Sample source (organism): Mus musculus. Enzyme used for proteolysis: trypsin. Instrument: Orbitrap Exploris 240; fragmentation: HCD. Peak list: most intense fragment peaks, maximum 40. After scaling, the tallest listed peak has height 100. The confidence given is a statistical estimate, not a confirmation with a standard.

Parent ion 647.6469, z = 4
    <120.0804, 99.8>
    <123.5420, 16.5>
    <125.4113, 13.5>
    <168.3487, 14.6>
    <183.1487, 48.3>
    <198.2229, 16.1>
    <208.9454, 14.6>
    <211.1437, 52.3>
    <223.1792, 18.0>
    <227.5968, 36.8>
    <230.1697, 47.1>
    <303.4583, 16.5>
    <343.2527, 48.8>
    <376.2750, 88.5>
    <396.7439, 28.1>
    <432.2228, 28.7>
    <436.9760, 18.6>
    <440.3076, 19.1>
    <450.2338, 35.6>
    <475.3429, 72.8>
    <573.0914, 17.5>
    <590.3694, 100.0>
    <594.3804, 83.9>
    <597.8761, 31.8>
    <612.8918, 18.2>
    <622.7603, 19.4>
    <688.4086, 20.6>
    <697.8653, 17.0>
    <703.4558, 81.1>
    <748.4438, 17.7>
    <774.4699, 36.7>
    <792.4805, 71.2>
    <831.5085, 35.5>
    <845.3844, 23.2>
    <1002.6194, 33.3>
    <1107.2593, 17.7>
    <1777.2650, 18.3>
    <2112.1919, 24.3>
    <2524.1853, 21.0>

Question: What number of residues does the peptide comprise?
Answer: The peptide is 20 residues long.

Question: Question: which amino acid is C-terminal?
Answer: K, lysine.

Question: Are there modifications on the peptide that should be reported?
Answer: Yes: a TMT 6/10/11-plex tag on the N-terminus and a TMT 6/10/11-plex tag on K20.

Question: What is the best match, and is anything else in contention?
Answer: (+229.16)-LPPGPTPLPIIGNFLQIDVK(+229.16)
Confidence: 99%

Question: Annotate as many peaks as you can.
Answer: imm F at 120.08; internal-PL-CO at 183.15; internal-PL at 211.14; intact tag at 230.17; b1 at 343.25; y1 at 376.28; internal-IGNF at 432.22; b2 at 440.31; internal-PPGPT at 450.23; y2 at 475.34; y3 at 590.37; b4 at 594.38; y10^2 at 688.41; y4 at 703.46; b6-H2O at 774.47; b6 at 792.48; y5 at 831.51; b8 at 1002.62

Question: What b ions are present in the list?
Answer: b1, b2, b4, b6 and b8.

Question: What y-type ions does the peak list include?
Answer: y1, y2, y3, y4, y5 and y10.

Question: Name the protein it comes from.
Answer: Cytochrome P450 2C29 (Cyp2c29, Q64458), residues 29 to 48.